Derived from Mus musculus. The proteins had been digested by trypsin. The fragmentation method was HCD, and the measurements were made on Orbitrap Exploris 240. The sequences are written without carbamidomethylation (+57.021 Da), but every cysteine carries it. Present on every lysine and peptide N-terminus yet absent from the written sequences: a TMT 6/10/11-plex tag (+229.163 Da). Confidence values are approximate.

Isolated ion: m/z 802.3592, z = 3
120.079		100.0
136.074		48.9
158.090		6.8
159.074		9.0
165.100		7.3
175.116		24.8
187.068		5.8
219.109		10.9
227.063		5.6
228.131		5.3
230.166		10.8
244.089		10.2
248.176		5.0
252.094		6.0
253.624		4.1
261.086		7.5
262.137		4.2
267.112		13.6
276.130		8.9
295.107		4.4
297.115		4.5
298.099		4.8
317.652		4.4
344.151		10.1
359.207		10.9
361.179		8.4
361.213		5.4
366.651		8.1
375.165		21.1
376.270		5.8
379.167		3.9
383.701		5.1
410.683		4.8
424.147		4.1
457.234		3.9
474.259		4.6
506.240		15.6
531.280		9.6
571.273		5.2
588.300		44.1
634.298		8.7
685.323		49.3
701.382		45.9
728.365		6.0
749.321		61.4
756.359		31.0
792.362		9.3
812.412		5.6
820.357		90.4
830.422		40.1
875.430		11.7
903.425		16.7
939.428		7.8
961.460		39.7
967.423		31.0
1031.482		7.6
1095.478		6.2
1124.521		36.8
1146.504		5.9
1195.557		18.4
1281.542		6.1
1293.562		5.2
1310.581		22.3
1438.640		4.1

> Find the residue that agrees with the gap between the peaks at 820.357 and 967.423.
With a residue mass of 147.068, phenylalanine (F) matches the gap of 147.066.

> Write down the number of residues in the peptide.
19 residues long.

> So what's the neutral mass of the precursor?
In daltons, 2404.056, from (m/z − 1.00728) × 3.

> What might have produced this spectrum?
EM(ox)QDAFQN(deam)AYMELGGLGER [99%]

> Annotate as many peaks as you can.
[(120.079, "immonium F"), (136.074, "immonium Y"), (158.090, "y1-NH3"), (159.074, "internal DA-CO"), (175.116, "y1"), (187.068, "internal DA"), (219.109, "internal AF"), (228.131, "internal LGG"), (230.166, "intact tag"), (244.089, "internal QD"), (261.086, "internal ME"), (267.112, "internal YM-CO"), (276.130, "internal FQ"), (295.107, "internal YM"), (344.151, "y3-NH3"), (359.207, "b1"), (361.179, "y3"), (424.147, "internal YME"), (457.234, "y4-NH3"), (474.259, "y4"), (506.240, "b2"), (531.280, "y5"), (571.273, "y6-NH3"), (588.300, "y6"), (634.298, "b3"), (685.323, "b4-CH4SO"), (701.382, "y7"), (749.321, "b4"), (756.359, "b5-CH4SO"), (792.362, "a5"), (812.412, "y8-H2O"), (820.357, "b5"), (830.422, "y8"), (903.425, "b6-CH4SO"), (939.428, "a6"), (961.460, "y9"), (967.423, "b6"), (1031.482, "b7-CH4SO"), (1095.478, "b7"), (1124.521, "y10"), (1146.504, "b8-CH4SO"), (1195.557, "y11"), (1281.542, "b9"), (1293.562, "y12-NH3"), (1310.581, "y12"), (1438.640, "y13")]